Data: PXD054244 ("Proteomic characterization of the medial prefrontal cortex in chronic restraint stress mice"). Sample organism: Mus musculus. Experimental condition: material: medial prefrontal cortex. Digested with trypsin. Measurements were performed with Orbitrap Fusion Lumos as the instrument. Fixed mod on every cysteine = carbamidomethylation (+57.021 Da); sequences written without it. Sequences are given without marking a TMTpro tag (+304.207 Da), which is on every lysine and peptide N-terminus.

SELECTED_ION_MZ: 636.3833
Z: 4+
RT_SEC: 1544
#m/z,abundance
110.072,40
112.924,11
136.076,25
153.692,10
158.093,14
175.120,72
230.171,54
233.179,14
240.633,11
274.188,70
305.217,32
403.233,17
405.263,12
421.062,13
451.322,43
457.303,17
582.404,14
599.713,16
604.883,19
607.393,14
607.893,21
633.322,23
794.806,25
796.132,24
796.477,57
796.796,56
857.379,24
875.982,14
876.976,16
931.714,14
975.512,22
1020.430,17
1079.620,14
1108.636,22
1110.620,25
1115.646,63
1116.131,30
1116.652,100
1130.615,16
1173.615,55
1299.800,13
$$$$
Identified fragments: y1 +R at 175.120, y2 +V at 274.188, y3 +E at 403.233, y5 +TE at 633.322, y8 +TQI at 975.512, y10 +PT at 1173.615, b4+++ at 457.303, b8+++ at 599.713, y1-NH3 at 158.093, whole tag at 305.217
Best match: KAKEPTTQITEEVR
Conf.: 0.99
Calculated monoisotopic mass: 2541.4948 Da
Error: +3.7 ppm
Explained intensity: 29%
Protein: Inositol 1,4,5-trisphosphate-gated calcium channel ITPR1 (Itpr1, P11881)
Location: 1899-1912
Order taken from the database: K1-E4, P5-T6, T7-Q8, T10-E11